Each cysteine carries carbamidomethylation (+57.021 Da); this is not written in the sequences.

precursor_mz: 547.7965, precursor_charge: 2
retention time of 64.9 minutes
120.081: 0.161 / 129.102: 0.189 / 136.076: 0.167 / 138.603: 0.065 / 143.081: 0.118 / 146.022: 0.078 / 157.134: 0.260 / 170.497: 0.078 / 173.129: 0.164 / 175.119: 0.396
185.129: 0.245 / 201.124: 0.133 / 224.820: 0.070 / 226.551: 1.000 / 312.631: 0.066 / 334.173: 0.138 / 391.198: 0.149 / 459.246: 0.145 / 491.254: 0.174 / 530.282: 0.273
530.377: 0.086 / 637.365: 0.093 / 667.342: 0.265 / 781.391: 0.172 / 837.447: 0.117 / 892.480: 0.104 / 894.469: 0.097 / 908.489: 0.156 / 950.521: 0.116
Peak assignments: 120.081 -> immonium F | 173.129 -> a2 | 175.119 -> y1 | 201.124 -> b2 | 334.173 -> y5^2+ | 391.198 -> y6^2+ | 459.246 -> y3 | 491.254 -> y8^2+ | 530.282 -> y4 | 667.342 -> y5 | 781.391 -> y6 | 894.469 -> y7
Possible identities:
* LSLNHAFHR (0.99)
Modifications: none
Formula: C49H75N17O12
Theoretical neutral mass: 1093.5781 Da
Error: +0.3 ppm
Explained intensity: 43%
Cleavages seen: 7 of 8
Neutral mass: 1093.578 Da
Residues whose order the peaks leave open: F7-H8

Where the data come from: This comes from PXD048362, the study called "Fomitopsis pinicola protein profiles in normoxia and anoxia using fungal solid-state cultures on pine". The sample material stems from Fomitopsis pinicola. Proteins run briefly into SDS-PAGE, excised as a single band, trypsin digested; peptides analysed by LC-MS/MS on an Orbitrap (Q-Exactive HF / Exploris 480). The digestion used trypsin. The spectra were recorded on Orbitrap Exploris 480.